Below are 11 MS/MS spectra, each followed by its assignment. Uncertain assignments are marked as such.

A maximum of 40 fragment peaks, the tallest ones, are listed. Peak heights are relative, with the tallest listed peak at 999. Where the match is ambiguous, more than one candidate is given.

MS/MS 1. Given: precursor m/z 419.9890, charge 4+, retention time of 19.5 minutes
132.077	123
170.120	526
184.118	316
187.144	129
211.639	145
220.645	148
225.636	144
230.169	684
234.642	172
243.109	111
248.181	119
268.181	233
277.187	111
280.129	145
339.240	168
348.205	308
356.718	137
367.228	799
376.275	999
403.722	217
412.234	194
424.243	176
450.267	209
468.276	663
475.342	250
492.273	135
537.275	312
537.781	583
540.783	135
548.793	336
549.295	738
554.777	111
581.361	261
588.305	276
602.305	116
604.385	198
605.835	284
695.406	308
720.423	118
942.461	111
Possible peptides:
1. [TMT6plex]-HTLNQIDEVK[TMT6plex] and a sodium ion in place of a proton (+21.982 Da), position not fixed by the fragments (confidence 90%)
Species: Homo sapiens
Assigned peaks:
132.077	123	?
170.120	526	?
184.118	316	b1++
187.144	129	?
211.639	145	?
220.645	148	?
225.636	144	b2-H2O++
230.169	684	intact tag
234.642	172	b2++
243.109	111	internal-NQ
248.181	119	?
268.181	233	?
277.187	111	?
280.129	145	?
339.240	168	?
348.205	308	b4++
356.718	137	?
367.228	799	b1+
376.275	999	y1+
403.722	217	b5-NH3++
412.234	194	b5++
424.243	176	?
450.267	209	b2-H2O+
468.276	663	b2+
475.342	250	y2+
492.273	135	?
537.275	312	b7++
537.781	583	?
540.783	135	?
548.793	336	y7++
549.295	738	?
554.777	111	?
581.361	261	b3+
588.305	276	?
602.305	116	?
604.385	198	y3+
605.835	284	?
695.406	308	b4+
720.423	118	?
942.461	111	?

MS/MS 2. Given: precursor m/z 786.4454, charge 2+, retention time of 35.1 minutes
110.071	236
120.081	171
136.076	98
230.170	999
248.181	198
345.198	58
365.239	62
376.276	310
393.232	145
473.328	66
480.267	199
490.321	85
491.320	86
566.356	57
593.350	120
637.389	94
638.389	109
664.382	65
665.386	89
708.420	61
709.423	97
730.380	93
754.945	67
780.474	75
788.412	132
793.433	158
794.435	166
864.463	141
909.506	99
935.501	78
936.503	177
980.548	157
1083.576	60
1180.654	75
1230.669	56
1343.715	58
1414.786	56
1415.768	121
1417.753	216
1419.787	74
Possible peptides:
1. [TMT6plex]-YSIAEAAFNK[TMT6plex] (confidence 99%)
Formula: C67[13C]8H116N14[15N]2O20; Calculated mass: 1570.8761 Da; Bonds covered: 9 of 9; Species: Escherichia coli; Order not fixed by the main ion series: none
Assigned peaks:
110.071	236	?
120.081	171	immonium F
136.076	98	immonium Y
230.170	999	intact tag
248.181	198	?
345.198	58	?
365.239	62	a1+
376.276	310	y1+
393.232	145	b1+
473.328	66	?
480.267	199	b2+
490.321	85	y2+
491.320	86	?
566.356	57	?
593.350	120	b3+
637.389	94	y3+
638.389	109	?
664.382	65	b4+
665.386	89	?
708.420	61	y4+
709.423	97	?
730.380	93	?
754.945	67	?
780.474	75	?
788.412	132	?
793.433	158	b5+
794.435	166	?
864.463	141	b6+
909.506	99	?
935.501	78	b7+
936.503	177	?
980.548	157	?
1083.576	60	?
1180.654	75	?
1230.669	56	?
1343.715	58	?
1414.786	56	?
1415.768	121	?
1417.753	216	?
1419.787	74	?

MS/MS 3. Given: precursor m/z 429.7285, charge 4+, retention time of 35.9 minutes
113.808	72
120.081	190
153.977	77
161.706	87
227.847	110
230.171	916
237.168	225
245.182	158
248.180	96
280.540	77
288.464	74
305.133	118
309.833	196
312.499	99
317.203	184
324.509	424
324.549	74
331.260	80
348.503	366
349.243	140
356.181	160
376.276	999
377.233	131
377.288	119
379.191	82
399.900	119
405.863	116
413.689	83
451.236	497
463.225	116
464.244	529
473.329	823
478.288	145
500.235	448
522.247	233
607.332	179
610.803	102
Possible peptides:
1. [TMT6plex]-FTEAIVDAEPK[TMT6plex] with a calcium ion in place of two protons (+37.947 Da); the site is not settled (confidence 90%)
Species: Homo sapiens
Assigned peaks:
113.808	72	?
120.081	190	immonium F
153.977	77	?
161.706	87	?
227.847	110	?
230.171	916	intact tag
237.168	225	y2++
245.182	158	?
248.180	96	?
280.540	77	?
288.464	74	?
305.133	118	?
309.833	196	?
312.499	99	?
317.203	184	?
324.509	424	?
324.549	74	?
331.260	80	?
348.503	366	?
349.243	140	a1+
356.181	160	y4++
376.276	999	y1+
377.233	131	?
377.288	119	?
379.191	82	?
399.900	119	?
405.863	116	?
413.689	83	y5++
451.236	497	?
463.225	116	y6++
464.244	529	?
473.329	823	y2+
478.288	145	b2+
500.235	448	?
522.247	233	?
607.332	179	b3+
610.803	102	y9-H2O++

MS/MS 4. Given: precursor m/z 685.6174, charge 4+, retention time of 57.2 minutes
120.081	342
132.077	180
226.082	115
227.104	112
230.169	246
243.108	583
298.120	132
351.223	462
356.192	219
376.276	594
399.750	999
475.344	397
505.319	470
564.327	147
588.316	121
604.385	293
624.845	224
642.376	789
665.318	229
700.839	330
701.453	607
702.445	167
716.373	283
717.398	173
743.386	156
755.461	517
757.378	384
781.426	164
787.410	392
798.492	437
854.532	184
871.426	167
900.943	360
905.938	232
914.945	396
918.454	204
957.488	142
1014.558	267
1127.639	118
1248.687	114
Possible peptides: no peptide assigned

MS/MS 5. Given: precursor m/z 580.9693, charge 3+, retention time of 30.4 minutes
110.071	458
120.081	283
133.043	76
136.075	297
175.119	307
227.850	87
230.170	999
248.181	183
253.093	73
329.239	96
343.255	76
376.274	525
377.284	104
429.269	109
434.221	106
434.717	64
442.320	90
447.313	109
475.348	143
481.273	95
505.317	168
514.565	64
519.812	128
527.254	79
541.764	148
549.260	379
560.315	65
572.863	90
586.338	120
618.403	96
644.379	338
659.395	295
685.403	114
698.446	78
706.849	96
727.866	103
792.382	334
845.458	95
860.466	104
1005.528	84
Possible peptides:
1. [TMT6plex]-VISDTEADIGSNLR, carrying a sodium ion in place of a proton (+21.982 Da) at an undetermined site (confidence 40%)
2. another sequence or form (confidence 60%)
Assigned peaks:
110.071	458	?
120.081	283	?
133.043	76	?
136.075	297	?
175.119	307	y1+
227.850	87	?
230.170	999	intact tag
248.181	183	?
253.093	73	?
329.239	96	b1+
343.255	76	?
376.274	525	?
377.284	104	?
429.269	109	?
434.221	106	y8++
434.717	64	?
442.320	90	b2+
447.313	109	?
475.348	143	?
481.273	95	?
505.317	168	?
514.565	64	?
519.812	128	?
527.254	79	?
541.764	148	?
549.260	379	y10++
560.315	65	?
572.863	90	?
586.338	120	?
618.403	96	?
644.379	338	b4+
659.395	295	y6+
685.403	114	?
698.446	78	?
706.849	96	y13++
727.866	103	?
792.382	334	?
845.458	95	?
860.466	104	?
1005.528	84	?

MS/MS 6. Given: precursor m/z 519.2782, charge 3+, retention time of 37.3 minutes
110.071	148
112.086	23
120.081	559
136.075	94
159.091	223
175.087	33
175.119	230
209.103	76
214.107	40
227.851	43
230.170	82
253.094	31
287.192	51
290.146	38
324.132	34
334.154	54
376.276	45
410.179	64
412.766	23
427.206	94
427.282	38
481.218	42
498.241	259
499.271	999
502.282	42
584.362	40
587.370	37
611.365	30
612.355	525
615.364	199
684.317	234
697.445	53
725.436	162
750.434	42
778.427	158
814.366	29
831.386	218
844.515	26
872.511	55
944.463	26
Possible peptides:
1. [TMT6plex]-GPDIIFWAHDR (confidence 99%)
Formula: C70[13C]4H107N18[15N]O18; Calculated mass: 1554.8146 Da; Bonds covered: 9 of 10; Species: Escherichia coli; Order not fixed by the main ion series: P2-D3
Assigned peaks:
110.071	148	immonium H
112.086	23	immonium R-NH3
120.081	559	immonium F
136.075	94	?
159.091	223	immonium W
175.087	33	?
175.119	230	y1+
209.103	76	internal-AH
214.107	40	y3++
227.851	43	?
230.170	82	intact tag
253.094	31	internal-HD
287.192	51	b1+
290.146	38	y2+
324.132	34	internal-AHD
334.154	54	y5-NH3++
376.276	45	?
410.179	64	y3-NH3+
412.766	23	?
427.206	94	y3+
427.282	38	?
481.218	42	y4-NH3+
498.241	259	y4+
499.271	999	b3+
502.282	42	?
584.362	40	a4+
587.370	37	?
611.365	30	?
612.355	525	b4+
615.364	199	?
684.317	234	y5+
697.445	53	a5+
725.436	162	b5+
750.434	42	?
778.427	158	?
814.366	29	y6-NH3+
831.386	218	y6+
844.515	26	a6+
872.511	55	b6+
944.463	26	y7+

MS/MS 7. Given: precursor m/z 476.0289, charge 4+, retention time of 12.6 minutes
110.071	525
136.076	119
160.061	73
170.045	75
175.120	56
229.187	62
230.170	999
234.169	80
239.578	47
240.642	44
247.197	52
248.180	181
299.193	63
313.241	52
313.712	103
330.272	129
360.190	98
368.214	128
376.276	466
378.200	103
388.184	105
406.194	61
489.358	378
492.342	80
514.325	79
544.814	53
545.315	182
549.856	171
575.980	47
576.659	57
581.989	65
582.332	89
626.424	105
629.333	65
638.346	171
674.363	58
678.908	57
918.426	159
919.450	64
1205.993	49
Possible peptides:
1. [TMT6plex]-SK[Succinyl]EEDK[TMT6plex]HLK[TMT6plex] (confidence 90%)
Formula: C75[13C]12H144N17[15N]3O26; Calculated mass: 1900.0874 Da; Bonds covered: 7 of 8; Species: Homo sapiens; Order not fixed by the main ion series: S1-K2
Assigned peaks:
110.071	525	immonium H
136.076	119	?
160.061	73	?
170.045	75	?
175.120	56	?
229.187	62	?
230.170	999	intact tag
234.169	80	?
239.578	47	?
240.642	44	?
247.197	52	?
248.180	181	?
299.193	63	?
313.241	52	?
313.712	103	y3++
330.272	129	?
360.190	98	?
368.214	128	?
376.276	466	y1+
378.200	103	?
388.184	105	?
406.194	61	?
489.358	378	y2+
492.342	80	y4++
514.325	79	?
544.814	53	?
545.315	182	b2+
549.856	171	y5++
575.980	47	?
576.659	57	?
581.989	65	?
582.332	89	?
626.424	105	y3+
629.333	65	?
638.346	171	b6++
674.363	58	b3+
678.908	57	?
918.426	159	b5+
919.450	64	?
1205.993	49	?

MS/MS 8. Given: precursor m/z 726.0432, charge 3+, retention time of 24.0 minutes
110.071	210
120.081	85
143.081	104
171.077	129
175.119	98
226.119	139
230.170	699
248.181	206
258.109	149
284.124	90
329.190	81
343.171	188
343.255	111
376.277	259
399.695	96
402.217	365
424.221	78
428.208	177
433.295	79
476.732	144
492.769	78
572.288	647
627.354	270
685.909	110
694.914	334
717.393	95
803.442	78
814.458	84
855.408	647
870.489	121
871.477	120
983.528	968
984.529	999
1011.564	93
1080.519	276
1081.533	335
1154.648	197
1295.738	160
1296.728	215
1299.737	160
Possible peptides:
1. [TMT6plex]-GDP[Oxidation]GP[Oxidation]P[Oxidation]GPAGLP[Oxidation]GSVGLQGPR (confidence 40%)
2. another sequence or form (confidence 60%)
Assigned peaks:
110.071	210	?
120.081	85	?
143.081	104	?
171.077	129	?
175.119	98	y1+
226.119	139	internal-GPA
230.170	699	intact tag
248.181	206	?
258.109	149	internal-P[Oxidation]GS
284.124	90	internal-P[Oxidation]GP[Oxidation]
329.190	81	y3+
343.171	188	?
343.255	111	?
376.277	259	?
399.695	96	?
402.217	365	b2+
424.221	78	?
428.208	177	?
433.295	79	?
476.732	144	?
492.769	78	?
572.288	647	b4+
627.354	270	y6+
685.909	110	?
694.914	334	?
717.393	95	?
803.442	78	?
814.458	84	?
855.408	647	b7+
870.489	121	y9+
871.477	120	?
983.528	968	y10+
984.529	999	y10+ iso1
1011.564	93	?
1080.519	276	b10+
1081.533	335	?
1154.648	197	?
1295.738	160	?
1296.728	215	?
1299.737	160	?

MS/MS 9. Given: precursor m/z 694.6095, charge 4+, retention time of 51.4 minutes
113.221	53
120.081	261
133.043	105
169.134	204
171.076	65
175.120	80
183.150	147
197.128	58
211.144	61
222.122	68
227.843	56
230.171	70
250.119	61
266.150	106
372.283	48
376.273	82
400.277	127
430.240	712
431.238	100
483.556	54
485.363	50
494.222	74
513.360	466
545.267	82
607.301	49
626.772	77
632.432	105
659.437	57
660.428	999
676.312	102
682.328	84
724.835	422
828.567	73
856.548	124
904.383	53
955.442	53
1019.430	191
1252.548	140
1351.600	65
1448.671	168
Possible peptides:
1. [TMT6plex]-GLLFPVC[Carbamidomethyl]TPLPVE[Dehydrated]GELC[Carbamidomethyl]HDPASR (confidence 45%)
2. [TMT6plex]-GLLFPVC[Carbamidomethyl]TPLPVEGE[Dehydrated]LC[Carbamidomethyl]HDPASR (confidence 40%)
Species: Homo sapiens
Assigned peaks under the best match:
113.221	53	?
120.081	261	immonium F
133.043	105	immonium C(cam)
169.134	204	internal-PV-CO
171.076	65	?
175.120	80	y1+
183.150	147	internal-PL-CO
197.128	58	internal-PV
211.144	61	internal-PL
222.122	68	?
227.843	56	?
230.171	70	intact tag
250.119	61	?
266.150	106	?
372.283	48	a2+
376.273	82	?
400.277	127	b2+
430.240	712	y4+
431.238	100	?
483.556	54	y13+++
485.363	50	a3+
494.222	74	internal-PVE[Dehydrated]GE
513.360	466	b3+
545.267	82	y5+
607.301	49	?
626.772	77	y11++
632.432	105	a4+
659.437	57	?
660.428	999	b4+
676.312	102	y12++
682.328	84	y6+
724.835	422	y13++
828.567	73	?
856.548	124	b6+
904.383	53	?
955.442	53	y8+
1019.430	191	?
1252.548	140	y11+
1351.600	65	y12+
1448.671	168	y13+

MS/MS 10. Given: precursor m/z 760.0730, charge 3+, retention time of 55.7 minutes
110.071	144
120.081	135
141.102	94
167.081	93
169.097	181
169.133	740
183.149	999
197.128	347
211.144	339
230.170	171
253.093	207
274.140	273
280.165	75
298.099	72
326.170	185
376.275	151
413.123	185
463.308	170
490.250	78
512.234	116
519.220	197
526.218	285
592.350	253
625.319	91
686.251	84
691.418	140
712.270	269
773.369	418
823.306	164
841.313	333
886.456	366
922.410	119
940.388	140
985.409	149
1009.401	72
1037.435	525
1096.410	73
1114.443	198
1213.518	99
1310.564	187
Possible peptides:
1. [TMT6plex]-EMPADLPSLAADFVESK[TMT6plex] (confidence 90%)
Formula: C96[13C]8H166N20[15N]2O32S; Calculated mass: 2277.1968 Da; Bonds covered: 7 of 16; Species: Homo sapiens; Order not fixed by the main ion series: E1-M2, P3-D5, P7-F13
Assigned peaks:
110.071	144	?
120.081	135	immonium F
141.102	94	?
167.081	93	?
169.097	181	?
169.133	740	?
183.149	999	?
197.128	347	?
211.144	339	?
230.170	171	intact tag
253.093	207	?
274.140	273	?
280.165	75	?
298.099	72	?
326.170	185	?
376.275	151	y1+
413.123	185	?
463.308	170	y2+
490.250	78	b2+
512.234	116	?
519.220	197	?
526.218	285	?
592.350	253	y3+
625.319	91	?
686.251	84	?
691.418	140	y4+
712.270	269	?
773.369	418	b5+
823.306	164	?
841.313	333	?
886.456	366	b6+
922.410	119	?
940.388	140	?
985.409	149	?
1009.401	72	?
1037.435	525	?
1096.410	73	?
1114.443	198	?
1213.518	99	?
1310.564	187	?

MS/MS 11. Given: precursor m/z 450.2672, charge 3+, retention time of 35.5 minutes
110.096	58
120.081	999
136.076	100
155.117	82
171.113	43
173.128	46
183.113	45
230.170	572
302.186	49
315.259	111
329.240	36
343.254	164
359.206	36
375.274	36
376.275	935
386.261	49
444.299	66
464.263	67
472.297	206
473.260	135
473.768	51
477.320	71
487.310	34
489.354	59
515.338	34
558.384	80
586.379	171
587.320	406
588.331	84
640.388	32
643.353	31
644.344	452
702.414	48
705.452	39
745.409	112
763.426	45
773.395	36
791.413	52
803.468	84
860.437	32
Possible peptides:
1. [TMT6plex]-IEDGFS[Dehydrated]LK[TMT6plex] (confidence 90%)
Formula: C57[13C]8H103N11[15N]2O17; Calculated mass: 1347.7804 Da; Bonds covered: 7 of 7; Species: Homo sapiens; Order not fixed by the main ion series: none
Assigned peaks:
110.096	58	?
120.081	999	immonium F
136.076	100	?
155.117	82	internal-S[Dehydrated]L-CO
171.113	43	?
173.128	46	?
183.113	45	internal-S[Dehydrated]L
230.170	572	intact tag
302.186	49	?
315.259	111	a1+
329.240	36	?
343.254	164	b1+
359.206	36	?
375.274	36	?
376.275	935	y1+
386.261	49	?
444.299	66	a2+
464.263	67	?
472.297	206	b2+
473.260	135	?
473.768	51	?
477.320	71	?
487.310	34	?
489.354	59	y2+
515.338	34	?
558.384	80	y3+
586.379	171	?
587.320	406	b3+
588.331	84	?
640.388	32	?
643.353	31	?
644.344	452	b4+
702.414	48	?
705.452	39	y4+
745.409	112	?
763.426	45	?
773.395	36	b5-H2O+
791.413	52	b5+
803.468	84	?
860.437	32	b6+

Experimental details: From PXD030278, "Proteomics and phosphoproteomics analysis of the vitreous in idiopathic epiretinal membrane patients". The specimen is from Homo sapiens. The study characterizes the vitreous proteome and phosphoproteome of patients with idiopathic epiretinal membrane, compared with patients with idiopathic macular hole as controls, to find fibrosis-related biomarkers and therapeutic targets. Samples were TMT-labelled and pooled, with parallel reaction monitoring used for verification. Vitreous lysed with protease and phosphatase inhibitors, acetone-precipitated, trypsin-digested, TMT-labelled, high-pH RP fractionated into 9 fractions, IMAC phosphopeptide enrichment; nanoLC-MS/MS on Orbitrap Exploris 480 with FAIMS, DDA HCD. Conditions of this sample: material: vitreous humor. Cleavage enzyme: trypsin. Tandem mass spectra were obtained on Orbitrap Exploris 480 by means of HCD fragmentation.